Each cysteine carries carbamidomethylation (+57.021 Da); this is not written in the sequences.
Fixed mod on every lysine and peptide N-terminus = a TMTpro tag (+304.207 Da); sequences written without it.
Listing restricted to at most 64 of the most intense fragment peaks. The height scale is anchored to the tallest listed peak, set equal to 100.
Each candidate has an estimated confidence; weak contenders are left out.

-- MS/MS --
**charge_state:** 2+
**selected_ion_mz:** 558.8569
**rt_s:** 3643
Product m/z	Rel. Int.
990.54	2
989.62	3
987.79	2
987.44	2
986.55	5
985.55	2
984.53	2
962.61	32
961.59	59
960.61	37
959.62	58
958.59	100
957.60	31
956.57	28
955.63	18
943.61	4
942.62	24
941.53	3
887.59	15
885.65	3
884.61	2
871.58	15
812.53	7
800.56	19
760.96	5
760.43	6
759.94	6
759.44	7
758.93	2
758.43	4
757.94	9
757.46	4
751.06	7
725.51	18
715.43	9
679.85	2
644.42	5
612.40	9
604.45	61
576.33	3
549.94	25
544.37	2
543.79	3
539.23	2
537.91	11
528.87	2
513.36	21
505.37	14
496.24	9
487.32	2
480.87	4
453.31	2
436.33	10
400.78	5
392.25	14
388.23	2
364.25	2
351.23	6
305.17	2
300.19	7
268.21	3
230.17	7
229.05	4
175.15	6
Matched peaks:
* 175.15 = y1
* 300.19 = y3-NH3
* 364.25 = a1
* 392.25 = b1
* 487.32 = b2-H2O
* 496.24 = y5-NH3
* 505.37 = b2
* 513.36 = y5
* 549.94 = p-H2O 2+
* 604.45 = b3
* 612.40 = y6
* 725.51 = y7
* 800.56 = b5
* 871.58 = b6
* 942.62 = b7
* 943.61 = b7 isotope
Best hit: SLVPVAAR
Reliability: 0.99
Modified residues: only the fixed ones; Molecular formula: C44[13C]7H90N12[15N]2O13; Error: +0.5 ppm; Bond coverage: 6 of 7

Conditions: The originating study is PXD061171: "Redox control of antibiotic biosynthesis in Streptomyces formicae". Sampled organism(s): Streptomyces formicae. Experimental condition: material: whole-cell biomass; medium: SFM agar; time: 5 days growth. Peptides were generated by digestion with trypsin. Fragment spectra were generated by CID and measured on Orbitrap Eclipse. Fragment m/z values are accurate only to about 0.5.